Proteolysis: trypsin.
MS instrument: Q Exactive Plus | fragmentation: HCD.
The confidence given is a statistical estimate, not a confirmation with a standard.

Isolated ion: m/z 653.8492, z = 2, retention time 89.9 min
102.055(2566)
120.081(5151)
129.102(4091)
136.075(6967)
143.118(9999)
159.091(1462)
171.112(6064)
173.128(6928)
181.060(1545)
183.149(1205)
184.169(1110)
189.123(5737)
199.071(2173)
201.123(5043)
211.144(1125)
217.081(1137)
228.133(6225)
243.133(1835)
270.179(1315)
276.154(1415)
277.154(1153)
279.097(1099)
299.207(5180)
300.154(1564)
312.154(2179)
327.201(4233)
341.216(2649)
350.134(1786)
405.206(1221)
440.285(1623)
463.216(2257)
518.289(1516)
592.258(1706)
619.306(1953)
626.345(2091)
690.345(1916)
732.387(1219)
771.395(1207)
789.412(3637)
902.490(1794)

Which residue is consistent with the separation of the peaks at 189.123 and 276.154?
The residue matching the gap of 87.031 is serine (S), residue mass 87.032.

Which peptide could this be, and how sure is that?
AVGVIADYLESLG
ID confidence: firm

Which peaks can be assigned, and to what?
m/z 102.055: imm. E
m/z 136.075: imm. Y
m/z 143.118: a2
m/z 171.112: b2
m/z 173.128: internal SL-CO
m/z 189.123: y2
m/z 199.071: internal ES-H2O
m/z 201.123: internal SL
m/z 217.081: internal ES
m/z 228.133: b3
m/z 243.133: internal LE
m/z 270.179: internal GVI
m/z 276.154: y3
m/z 277.154: internal YL
m/z 279.097: internal DY
m/z 299.207: a4
m/z 300.154: internal IAD
m/z 327.201: b4
m/z 341.216: internal GVIA
m/z 350.134: internal ADY
m/z 440.285: b5
m/z 463.216: internal IADY
m/z 626.345: b7
m/z 771.395: b8-H2O
m/z 789.412: b8
m/z 902.490: b9

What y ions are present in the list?
y2 and y3.

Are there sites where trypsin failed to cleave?
No, none.

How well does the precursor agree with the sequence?
The calculated m/z comes out at 653.8481, for an error of +1.7 ppm.